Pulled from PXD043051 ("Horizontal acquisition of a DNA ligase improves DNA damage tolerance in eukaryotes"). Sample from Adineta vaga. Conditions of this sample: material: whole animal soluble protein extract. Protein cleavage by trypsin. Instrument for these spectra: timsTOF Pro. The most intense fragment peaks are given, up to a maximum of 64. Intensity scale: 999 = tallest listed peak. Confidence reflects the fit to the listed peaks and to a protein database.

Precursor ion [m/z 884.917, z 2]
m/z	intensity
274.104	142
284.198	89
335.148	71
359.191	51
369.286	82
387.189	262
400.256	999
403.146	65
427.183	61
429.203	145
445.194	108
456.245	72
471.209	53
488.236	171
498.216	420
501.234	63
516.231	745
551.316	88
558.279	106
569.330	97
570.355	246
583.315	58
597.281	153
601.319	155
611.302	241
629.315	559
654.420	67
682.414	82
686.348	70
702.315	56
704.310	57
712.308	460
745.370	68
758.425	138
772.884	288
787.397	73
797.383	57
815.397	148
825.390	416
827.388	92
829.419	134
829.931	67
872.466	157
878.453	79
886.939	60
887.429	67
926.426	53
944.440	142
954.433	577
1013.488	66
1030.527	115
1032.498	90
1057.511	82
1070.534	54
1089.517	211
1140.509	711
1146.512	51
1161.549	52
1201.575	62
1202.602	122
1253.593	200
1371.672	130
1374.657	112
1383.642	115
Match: ASDLEIWEIDVYC[Carbamidomethyl]R
Confidence: 99%
Monoisotopic mass: 1767.8138 Da; Matched intensity: 55%; Bond coverage: 10 of 13; Protein match: Sodefrin repeats A (B3VZZ2); Protein positions: 494-507
Ion assignments: 335.15 y2, 498.22 y3, 597.28 y4, 712.31 y5, 825.39 y6, 954.43 y7, 1140.51 y8, 1253.59 y9, 274.10 b3, 387.19 b4, 516.23 b5, 629.32 b6, 815.40 b7, 944.44 b8, 1057.51 b9, 611.30 b6-H2O, 797.38 b7-H2O, 926.43 b8-H2O, 359.19 a4, 488.24 a5, 601.32 a6, 787.40 a7, 445.19 int(SDLE)